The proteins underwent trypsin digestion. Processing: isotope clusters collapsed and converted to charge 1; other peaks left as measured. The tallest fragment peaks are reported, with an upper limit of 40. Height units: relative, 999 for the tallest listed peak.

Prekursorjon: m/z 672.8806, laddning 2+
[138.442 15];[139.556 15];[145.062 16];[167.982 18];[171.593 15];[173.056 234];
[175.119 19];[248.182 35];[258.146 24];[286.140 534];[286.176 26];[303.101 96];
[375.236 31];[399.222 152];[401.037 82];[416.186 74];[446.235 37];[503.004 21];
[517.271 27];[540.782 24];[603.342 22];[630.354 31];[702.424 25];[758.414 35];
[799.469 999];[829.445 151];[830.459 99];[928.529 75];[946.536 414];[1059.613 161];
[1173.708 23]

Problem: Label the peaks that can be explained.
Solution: 145.062 (a1); 173.056 (b1); 175.119 (y1); 258.146 (a2); 286.140 (b2); 375.236 (y3); 399.222 (b3); 603.342 (y5); 702.424 (y6); 799.469 (y7); 928.529 (y8-H2O); 946.536 (y8); 1059.613 (y9)

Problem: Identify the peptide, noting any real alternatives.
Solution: (+43.01)-EILFPVLDVTR 0.90